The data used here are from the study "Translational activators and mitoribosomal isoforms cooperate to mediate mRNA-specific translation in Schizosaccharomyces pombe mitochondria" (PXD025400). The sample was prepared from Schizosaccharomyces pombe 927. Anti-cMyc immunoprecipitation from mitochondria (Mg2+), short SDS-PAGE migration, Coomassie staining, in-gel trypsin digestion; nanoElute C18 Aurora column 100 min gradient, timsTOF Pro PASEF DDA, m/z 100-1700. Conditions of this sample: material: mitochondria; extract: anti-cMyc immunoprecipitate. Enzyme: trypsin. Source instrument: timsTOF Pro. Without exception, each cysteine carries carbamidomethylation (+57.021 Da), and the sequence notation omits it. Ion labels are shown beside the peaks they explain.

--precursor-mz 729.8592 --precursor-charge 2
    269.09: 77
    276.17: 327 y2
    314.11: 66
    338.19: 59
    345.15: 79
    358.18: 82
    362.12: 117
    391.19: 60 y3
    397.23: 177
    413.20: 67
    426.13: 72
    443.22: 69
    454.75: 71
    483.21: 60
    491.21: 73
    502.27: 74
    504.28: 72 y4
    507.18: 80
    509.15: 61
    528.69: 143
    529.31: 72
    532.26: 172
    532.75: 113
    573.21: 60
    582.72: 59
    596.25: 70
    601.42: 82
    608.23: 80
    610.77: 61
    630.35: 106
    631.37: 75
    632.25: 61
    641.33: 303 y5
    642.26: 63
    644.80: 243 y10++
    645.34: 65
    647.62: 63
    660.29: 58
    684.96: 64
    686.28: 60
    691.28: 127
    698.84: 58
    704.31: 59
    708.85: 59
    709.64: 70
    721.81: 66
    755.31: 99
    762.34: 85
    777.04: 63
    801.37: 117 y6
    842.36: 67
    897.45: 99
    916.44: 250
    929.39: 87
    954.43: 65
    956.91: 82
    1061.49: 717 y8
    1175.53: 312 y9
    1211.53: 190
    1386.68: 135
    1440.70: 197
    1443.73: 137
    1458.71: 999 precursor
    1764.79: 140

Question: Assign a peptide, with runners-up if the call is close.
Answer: AVLNPYCHIDTR
Certainty: very high

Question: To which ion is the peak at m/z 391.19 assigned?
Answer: m/z 391.19 = y3; the last 3 residues (DTR), charge 1+.

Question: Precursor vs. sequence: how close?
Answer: Error in ppm: -3.2 (calculated m/z 729.8615).

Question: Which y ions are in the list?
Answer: y2, y3, y4, y5, y6, y8, y9 and y10.

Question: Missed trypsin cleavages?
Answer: No.